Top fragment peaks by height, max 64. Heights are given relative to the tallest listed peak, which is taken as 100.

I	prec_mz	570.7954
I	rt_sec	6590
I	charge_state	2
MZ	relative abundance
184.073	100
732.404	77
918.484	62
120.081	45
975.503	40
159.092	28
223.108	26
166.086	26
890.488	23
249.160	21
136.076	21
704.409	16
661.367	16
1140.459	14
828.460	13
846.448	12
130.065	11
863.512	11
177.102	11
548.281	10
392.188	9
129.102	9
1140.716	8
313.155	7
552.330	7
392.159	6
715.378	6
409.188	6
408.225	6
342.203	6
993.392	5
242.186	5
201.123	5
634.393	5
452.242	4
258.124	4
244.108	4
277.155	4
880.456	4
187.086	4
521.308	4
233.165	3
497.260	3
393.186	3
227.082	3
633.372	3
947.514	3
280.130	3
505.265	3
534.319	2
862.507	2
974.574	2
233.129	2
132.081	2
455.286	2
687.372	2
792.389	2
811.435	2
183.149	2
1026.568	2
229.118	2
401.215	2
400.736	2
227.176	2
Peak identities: 732.404 = b6; 918.484 = b7; 120.081 = immonium F; 975.503 = b8; 159.092 = immonium W; 223.108 = y2; 166.086 = y1; 890.488 = a7; 136.076 = immonium Y; 704.409 = a6; 661.367 = b5; 548.281 = b4; 715.378 = b6-NH3; 409.188 = y3; 342.203 = int VEL; 201.123 = int VE-CO; 258.124 = int AW; 244.108 = int WG; 633.372 = a5; 947.514 = a8; 229.118 = int VE
ID: RYVELAWGF
Assignment confidence: 99%
Theoretical neutral mass: 1139.5764 Da
Bond coverage: 5 of 8
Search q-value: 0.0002
Source protein: Protein orai-3 (ORAI3, Q9BRQ5)
Position in protein: 145-153
Species: Homo sapiens
Neutral mass: 1139.576 Da
Order taken from the database: R1-E4
Apparently also in the isolation window: LYDIILKNF [z=2] - 277.155 = b2; 280.130 = y2; 408.225 = y3; 505.265 = b4; 521.308 = y4; 634.393 = y5; 862.507 = y7

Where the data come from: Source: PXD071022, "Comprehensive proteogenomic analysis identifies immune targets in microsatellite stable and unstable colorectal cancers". The biological source of the sample is Homo sapiens. Undigested sample; no protease applied. Acquired on Orbitrap Ascend.